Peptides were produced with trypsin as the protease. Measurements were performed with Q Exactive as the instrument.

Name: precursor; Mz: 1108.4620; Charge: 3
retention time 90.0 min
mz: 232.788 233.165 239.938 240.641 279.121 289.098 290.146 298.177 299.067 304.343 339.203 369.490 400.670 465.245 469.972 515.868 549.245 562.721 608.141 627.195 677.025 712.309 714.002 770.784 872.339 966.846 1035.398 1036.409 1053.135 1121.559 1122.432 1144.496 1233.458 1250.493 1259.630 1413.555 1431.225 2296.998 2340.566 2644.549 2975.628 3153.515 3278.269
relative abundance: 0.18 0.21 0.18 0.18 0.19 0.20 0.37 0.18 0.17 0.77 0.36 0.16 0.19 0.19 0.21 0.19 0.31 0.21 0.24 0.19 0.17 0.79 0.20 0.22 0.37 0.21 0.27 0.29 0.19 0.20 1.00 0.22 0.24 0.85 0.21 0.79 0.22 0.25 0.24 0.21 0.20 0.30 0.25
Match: FIPWC[Carbamidomethyl]QADGSYSPLQC[Carbamidomethyl]YQSYC[Carbamidomethyl]YC[Carbamidomethyl]VDR - fairly confident, 90%
Mods: carbamidomethylation on C5, carbamidomethylation on C16, carbamidomethylation on C21 and carbamidomethylation on C23 | Theoretical neutral mass: 3322.3617 Da | Explained intensity: 51% | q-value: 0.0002
Interpreted peaks: y8 (1122.432); y9 (1250.493); y5 (712.309); y10 (1413.555); y2 (290.146); y6 (872.339); int PLQ (339.203); y4 (549.245); y7+i (1036.409); y7 (1035.398); y9-NH3 (1233.458); b10-H2O (1144.496); a2 (233.165); int C[Carbamidomethyl]Q (289.098); int SPL (298.177)